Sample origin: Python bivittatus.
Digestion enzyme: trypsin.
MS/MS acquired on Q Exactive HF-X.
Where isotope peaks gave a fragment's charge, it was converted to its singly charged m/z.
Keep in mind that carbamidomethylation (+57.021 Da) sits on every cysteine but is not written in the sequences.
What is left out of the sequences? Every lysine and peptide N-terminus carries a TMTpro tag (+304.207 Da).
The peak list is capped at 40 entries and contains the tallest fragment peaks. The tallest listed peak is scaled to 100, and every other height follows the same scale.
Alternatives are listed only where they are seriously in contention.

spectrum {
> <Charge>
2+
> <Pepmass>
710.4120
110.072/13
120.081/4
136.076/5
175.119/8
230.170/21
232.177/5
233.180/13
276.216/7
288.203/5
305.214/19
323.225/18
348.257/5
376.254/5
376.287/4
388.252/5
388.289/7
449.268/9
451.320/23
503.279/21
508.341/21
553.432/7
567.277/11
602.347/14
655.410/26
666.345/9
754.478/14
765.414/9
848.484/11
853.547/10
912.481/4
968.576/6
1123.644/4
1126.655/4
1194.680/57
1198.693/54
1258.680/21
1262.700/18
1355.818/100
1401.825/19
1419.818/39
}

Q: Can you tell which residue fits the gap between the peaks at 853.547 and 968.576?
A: A residue mass of 115.027, that of aspartate (D), matches the observed gap of 115.029.

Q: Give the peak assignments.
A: y1 +K = 451.320, y2 +G = 508.341, y3 +F = 655.410, y4 +V = 754.478, y5 +V = 853.547, y6 +D = 968.576, b2 +M[Oxidation]D = 567.277, b3 +V = 666.345, b4 +V = 765.414, b5 +F = 912.481, b2-CH4SO = 503.279, b3-CH4SO = 602.347, b5-CH4SO = 848.484, p = 1419.818, imm F = 120.081, whole tag = 305.214

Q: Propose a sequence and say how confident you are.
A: {"M[Oxidation]DVVFGK": 0.99}

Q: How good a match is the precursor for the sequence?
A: Since the calculated m/z is 710.4117, the error works out to +0.4 ppm.

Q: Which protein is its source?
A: Ubiquitin-associated and SH3 domain-containing protein B (UBASH3B, A0A9F2R850), residues 373 to 379.